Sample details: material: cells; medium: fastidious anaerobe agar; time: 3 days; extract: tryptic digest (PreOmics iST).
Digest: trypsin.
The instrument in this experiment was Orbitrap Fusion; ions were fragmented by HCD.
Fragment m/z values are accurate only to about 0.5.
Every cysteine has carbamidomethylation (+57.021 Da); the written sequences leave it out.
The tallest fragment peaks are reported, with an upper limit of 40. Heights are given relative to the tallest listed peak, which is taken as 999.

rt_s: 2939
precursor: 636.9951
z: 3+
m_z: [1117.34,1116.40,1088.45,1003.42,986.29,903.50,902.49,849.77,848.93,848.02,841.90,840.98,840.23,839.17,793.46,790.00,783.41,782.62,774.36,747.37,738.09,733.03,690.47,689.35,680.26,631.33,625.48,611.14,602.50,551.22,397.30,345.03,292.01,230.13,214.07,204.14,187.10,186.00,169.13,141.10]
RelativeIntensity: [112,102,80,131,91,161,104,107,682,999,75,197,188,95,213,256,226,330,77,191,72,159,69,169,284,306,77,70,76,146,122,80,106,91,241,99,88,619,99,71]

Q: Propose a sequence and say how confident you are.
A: DNTNSREEGIIEIYKK
ID confidence: very high, 99%

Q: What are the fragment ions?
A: 230.13 -> b2; 345.03 -> b6 2+; 397.30 -> y6 2+; 551.22 -> y4; 602.50 -> y10-H2O 2+; 611.14 -> y10 2+; 631.33 -> parent-H2O 3+; 680.26 -> y5; 689.35 -> y11 2+; 733.03 -> y12 2+; 790.00 -> y13 2+; 793.46 -> y6; 840.23 -> y14 2+; 1003.42 -> b9; 1088.45 -> a10; 1116.40 -> b10